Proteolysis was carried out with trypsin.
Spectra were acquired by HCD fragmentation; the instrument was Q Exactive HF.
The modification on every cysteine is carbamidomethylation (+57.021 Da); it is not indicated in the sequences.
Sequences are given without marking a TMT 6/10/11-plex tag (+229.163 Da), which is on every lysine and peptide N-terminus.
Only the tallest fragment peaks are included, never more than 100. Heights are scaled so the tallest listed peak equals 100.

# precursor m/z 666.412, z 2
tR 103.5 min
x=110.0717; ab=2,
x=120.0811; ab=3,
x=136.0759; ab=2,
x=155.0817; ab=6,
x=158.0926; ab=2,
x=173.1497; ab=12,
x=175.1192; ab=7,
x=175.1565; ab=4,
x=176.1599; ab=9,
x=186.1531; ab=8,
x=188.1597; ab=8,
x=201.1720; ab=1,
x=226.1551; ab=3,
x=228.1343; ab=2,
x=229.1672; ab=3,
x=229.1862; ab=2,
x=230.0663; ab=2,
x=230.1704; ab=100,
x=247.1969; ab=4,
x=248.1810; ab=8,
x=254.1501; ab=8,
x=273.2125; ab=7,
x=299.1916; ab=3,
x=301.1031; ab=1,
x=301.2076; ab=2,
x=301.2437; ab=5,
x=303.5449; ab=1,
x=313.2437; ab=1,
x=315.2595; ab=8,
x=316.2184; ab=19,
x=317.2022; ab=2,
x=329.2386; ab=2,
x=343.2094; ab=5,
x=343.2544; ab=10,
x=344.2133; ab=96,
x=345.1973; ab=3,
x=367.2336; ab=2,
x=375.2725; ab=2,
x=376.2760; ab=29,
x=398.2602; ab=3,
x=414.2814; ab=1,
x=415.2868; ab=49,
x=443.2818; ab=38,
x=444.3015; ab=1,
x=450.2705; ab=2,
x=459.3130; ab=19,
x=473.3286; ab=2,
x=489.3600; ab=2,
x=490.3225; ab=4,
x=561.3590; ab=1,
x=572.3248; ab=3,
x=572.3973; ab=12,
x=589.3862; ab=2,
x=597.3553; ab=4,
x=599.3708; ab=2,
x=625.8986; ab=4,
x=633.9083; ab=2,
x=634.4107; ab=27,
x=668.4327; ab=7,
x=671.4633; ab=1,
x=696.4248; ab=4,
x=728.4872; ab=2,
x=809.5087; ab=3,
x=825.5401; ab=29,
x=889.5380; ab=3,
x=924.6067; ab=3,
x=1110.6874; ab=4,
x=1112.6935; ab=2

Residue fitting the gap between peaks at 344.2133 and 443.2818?
Taking the difference yields 99.0685, in agreement with valine (V), residue mass 99.0684.

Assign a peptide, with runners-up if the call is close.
{"NVPGVLM(ox)K": "high, 99%"}

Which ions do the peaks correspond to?
376.2760 [y1]; 889.5380 [y6]; 344.2133 [b1]; 443.2818 [b2]; 597.3553 [b4]; 696.4248 [b5]; 809.5087 [b6]; 459.3130 [y2-CH4SO]; 572.3973 [y3-CH4SO]; 671.4633 [y4-CH4SO]; 728.4872 [y5-CH4SO]; 825.5401 [y6-CH4SO]; 924.6067 [y7-CH4SO]; 316.2184 [a1]; 415.2868 [a2]; 668.4327 [a5]; 634.4107 [precursor-CH4SO(2+)]; 254.1501 [int(VPG)]; 367.2336 [int(PGVL)]; 230.1704 [tag ion]

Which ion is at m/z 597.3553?
The identity of the m/z 597.3553 peak is b4: the first 4 residues (NVPG), charge 1+.

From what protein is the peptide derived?
2-oxoglutarate reductase (EMIHUDRAFT_420632, R1D8F9), residues 370 to 377; it is shared, with other genes numbering 2.